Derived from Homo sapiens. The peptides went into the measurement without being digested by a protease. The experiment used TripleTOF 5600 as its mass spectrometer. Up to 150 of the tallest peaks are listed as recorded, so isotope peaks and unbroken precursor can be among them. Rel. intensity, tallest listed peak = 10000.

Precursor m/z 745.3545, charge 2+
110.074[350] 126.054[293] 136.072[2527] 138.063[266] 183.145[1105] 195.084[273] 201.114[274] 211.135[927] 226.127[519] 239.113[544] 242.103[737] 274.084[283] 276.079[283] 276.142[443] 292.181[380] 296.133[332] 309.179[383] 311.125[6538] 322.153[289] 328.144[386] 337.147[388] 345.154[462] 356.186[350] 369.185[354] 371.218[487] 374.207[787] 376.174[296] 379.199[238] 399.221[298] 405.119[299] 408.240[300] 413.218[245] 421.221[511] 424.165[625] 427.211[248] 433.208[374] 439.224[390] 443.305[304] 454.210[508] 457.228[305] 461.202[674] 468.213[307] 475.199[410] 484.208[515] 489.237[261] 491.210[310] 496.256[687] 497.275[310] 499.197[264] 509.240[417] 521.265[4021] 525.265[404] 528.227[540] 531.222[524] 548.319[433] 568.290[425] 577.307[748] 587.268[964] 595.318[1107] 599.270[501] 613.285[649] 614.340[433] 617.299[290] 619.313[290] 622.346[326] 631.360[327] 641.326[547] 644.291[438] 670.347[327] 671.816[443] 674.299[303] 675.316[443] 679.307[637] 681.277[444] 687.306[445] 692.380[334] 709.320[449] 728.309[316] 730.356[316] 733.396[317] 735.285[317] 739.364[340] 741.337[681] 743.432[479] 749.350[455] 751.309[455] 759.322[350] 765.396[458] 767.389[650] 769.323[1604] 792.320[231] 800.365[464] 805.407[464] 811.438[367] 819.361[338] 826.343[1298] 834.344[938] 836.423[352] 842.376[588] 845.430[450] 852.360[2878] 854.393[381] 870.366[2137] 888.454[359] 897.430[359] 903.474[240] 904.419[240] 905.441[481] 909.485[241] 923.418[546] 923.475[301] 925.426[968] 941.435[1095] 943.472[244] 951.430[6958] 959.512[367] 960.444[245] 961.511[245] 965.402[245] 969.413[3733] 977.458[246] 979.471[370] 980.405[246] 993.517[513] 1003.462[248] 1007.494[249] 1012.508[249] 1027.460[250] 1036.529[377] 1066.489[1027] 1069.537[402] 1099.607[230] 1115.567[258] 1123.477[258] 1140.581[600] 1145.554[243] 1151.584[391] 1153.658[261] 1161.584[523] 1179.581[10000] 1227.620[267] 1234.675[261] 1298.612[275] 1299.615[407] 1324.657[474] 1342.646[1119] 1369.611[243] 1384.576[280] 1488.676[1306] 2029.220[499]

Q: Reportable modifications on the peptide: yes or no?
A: No modifications to list.

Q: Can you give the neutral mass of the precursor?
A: The expression (m/z − 1.00728) × 2 evaluates to 1488.694 Da.

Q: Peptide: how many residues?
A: 14 residues.

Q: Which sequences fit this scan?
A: DSGDGVTHTVPIYE
Probability correct: 99%

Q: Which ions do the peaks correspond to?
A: 110.074 immonium H, 239.113 internal TH, 311.125 y2, 374.207 internal PIY, 521.265 y4, 531.222 b6, 671.816 b13²⁺, 751.309 b8-H2O, 769.323 b8, 842.376 a9, 852.360 b9-H2O, 870.366 b9, 941.435 a10, 951.430 b10-H2O, 959.512 y8, 969.413 b10, 1066.489 b11, 1115.567 y10, 1151.584 a12, 1161.584 b12-H2O, 1179.581 b12, 1324.657 b13-H2O, 1342.646 b13